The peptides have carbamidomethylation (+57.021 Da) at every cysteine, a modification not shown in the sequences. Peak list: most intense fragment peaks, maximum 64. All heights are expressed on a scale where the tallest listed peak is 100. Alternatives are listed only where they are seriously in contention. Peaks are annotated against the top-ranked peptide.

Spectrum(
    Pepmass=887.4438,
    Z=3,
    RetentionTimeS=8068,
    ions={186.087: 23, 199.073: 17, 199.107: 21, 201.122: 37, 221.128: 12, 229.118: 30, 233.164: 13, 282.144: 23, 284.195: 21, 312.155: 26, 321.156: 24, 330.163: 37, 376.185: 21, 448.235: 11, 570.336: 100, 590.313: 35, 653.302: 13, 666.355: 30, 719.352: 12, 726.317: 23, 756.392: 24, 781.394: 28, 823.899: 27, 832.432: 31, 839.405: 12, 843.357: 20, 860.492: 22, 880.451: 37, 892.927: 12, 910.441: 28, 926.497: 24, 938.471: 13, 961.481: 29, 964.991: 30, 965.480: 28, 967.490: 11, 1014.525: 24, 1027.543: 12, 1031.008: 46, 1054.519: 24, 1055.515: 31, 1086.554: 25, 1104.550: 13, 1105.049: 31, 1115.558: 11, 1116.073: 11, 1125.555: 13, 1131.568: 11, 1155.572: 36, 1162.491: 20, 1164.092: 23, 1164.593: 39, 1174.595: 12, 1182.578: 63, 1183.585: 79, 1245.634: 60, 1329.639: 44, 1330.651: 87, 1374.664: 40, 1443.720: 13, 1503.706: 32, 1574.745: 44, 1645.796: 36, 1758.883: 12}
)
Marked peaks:
  1245.634 y12
  1574.745 y15
  1374.664 y13
  1164.593 y23++ 13C
  1645.796 y16
  1155.572 y23-NH3++
  590.313 y5
  1503.706 y14
  832.432 y7
  964.991 y19++
  961.481 y8
  1014.525 y20++
  1164.092 y23++
  284.195 internal GLL
  1758.883 y17
  719.352 y6
  1115.558 y22++
  1131.568 y10
Suggested sequence: ADFPTTVGLLAAEEGGGLELEGEKEK, probable
Modified residues: none | Formula: C116H186N28O43 | Calculated mass: 2659.3229 Da | Precursor mass error: -5.0 ppm | Matched intensity: 29% | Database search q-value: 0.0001 | Organism: Mus musculus | Precursor neutral mass: 2659.310 Da | Order not shown by the fragments: A1-F3, G8-L9, G17-L18, G22-K26

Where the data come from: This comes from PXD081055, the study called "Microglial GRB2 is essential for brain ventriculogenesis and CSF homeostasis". Organism: Mus musculus. Protease for the digest: trypsin. The measurements used Q Exactive Plus as the mass spectrometer and HCD for fragmentation.